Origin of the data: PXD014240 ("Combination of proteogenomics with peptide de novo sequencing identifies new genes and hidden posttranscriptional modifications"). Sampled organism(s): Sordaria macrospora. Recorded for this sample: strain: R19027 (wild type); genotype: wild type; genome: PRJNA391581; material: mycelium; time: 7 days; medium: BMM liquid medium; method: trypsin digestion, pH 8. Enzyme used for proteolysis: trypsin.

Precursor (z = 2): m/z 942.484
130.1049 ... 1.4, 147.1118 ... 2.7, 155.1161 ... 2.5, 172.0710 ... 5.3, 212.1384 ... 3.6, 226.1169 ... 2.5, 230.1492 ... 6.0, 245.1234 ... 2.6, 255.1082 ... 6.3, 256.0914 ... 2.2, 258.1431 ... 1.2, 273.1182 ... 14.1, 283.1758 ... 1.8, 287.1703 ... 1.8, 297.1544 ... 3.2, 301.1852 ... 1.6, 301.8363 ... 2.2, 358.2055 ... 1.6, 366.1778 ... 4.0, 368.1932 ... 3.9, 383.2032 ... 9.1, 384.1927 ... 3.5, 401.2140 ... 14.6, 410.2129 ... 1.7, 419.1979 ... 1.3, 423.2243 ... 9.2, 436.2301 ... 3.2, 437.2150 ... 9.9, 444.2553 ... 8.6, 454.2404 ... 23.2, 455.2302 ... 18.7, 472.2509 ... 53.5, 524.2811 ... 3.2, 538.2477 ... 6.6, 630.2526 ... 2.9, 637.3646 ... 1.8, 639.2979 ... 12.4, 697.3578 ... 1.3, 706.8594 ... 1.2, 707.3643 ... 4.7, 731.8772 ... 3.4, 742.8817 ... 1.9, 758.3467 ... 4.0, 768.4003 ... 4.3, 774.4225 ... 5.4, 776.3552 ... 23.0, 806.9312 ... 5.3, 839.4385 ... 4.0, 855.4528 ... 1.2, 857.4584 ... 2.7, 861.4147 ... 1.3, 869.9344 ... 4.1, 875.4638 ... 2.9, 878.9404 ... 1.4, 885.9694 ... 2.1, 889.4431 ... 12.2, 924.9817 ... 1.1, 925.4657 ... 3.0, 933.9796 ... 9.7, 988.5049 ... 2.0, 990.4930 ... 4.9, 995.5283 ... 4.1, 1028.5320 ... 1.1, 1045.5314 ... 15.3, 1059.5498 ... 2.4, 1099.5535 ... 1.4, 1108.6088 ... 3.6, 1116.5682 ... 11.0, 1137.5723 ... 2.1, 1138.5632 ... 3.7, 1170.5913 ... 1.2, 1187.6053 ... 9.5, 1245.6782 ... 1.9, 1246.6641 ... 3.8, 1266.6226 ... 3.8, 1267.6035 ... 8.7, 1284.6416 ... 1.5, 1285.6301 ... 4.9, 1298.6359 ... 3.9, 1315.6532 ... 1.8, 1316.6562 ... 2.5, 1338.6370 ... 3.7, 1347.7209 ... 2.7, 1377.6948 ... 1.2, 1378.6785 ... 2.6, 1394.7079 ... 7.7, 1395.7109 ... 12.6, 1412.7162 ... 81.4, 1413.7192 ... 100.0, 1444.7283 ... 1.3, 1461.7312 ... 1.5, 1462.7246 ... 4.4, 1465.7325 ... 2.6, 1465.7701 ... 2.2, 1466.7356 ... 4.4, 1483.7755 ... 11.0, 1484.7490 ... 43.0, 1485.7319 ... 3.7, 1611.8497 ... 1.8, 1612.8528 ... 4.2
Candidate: NGTKAPQAAGVIHTDFEK
Estimated probability: 0.99
Runners-up: -
Elemental formula: C82H130N24O27 | Protein: Obg-like ATPase 1 (SMACR_04940, A0A8S8ZFH1) | Precursor neutral mass: 1882.953 Da
Ions assigned:
147.1118 y1+
172.0710 b2+
212.1384 int(TK-H2O)
226.1169 int(PQ)
230.1492 int(TK)
245.1234 a3+
255.1082 b3-H2O+
256.0914 b3-NH3+
258.1431 y2-H2O+
273.1182 b3+
283.1758 int(TKA-H2O)
287.1703 int(GTK)
297.1544 int(APQ)
301.1852 int(TKA)
358.2055 int(GTKA)
368.1932 int(APQA)
383.2032 b4-H2O+
384.1927 b4-NH3+
401.2140 b4+
423.2243 y3+
444.2553 a5+
454.2404 b5-H2O+
455.2302 b5-NH3+
472.2509 b5+
524.2811 int(PQAAGV)
538.2477 y4+
639.2979 y5+
697.3578 b7+
706.8594 y13++
758.3467 y6-H2O+
768.4003 b8+
776.3552 y6+
839.4385 b9+
889.4431 y7+
933.9796 prec-NH3++
988.5049 y8+
995.5283 b11+
1045.5314 y9+
1099.5535 y10-NH3+
1108.6088 b12+
1116.5682 y10+
1170.5913 y11-NH3+
1187.6053 y11+
1245.6782 b13+
1298.6359 y12-NH3+
1315.6532 y12+
1316.6562 y12+ iso1
1394.7079 y13-H2O+
1395.7109 y13-NH3+
1412.7162 y13+
1413.7192 y13+ iso1
1444.7283 b15-NH3+
1461.7312 b15+
1465.7325 y14-H2O+
1466.7356 y14-NH3+
1483.7755 y14+
1611.8497 y15+